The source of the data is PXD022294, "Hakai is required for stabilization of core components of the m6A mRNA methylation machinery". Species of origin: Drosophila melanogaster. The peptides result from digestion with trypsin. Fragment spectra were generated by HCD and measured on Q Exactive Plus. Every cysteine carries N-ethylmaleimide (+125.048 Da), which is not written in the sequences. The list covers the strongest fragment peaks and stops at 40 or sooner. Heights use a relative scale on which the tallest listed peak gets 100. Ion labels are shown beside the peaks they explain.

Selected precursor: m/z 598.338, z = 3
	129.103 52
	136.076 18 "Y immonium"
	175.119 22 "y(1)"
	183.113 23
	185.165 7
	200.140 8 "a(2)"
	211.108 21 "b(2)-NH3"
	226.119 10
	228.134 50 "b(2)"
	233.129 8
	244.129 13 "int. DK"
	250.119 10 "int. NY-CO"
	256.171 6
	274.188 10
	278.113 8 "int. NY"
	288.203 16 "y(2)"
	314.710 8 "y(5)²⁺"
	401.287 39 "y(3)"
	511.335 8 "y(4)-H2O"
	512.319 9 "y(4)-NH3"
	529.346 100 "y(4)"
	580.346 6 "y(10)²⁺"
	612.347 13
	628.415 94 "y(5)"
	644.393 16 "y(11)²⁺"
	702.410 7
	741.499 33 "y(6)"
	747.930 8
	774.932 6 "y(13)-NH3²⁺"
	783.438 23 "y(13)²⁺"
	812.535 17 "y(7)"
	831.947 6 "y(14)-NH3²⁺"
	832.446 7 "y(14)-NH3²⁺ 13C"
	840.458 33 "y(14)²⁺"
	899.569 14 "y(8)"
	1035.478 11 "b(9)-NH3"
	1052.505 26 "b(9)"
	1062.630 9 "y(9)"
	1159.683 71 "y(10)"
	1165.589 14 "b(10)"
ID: LNYDKPYSALVQIIR (confidence 0.99)
PTMs: none; Chemical formula: C83H133N21O23; Calculated mass: 1791.9883 Da; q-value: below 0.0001; Observed mass: 1791.992 Da; Order not shown by the fragments: Y3-D4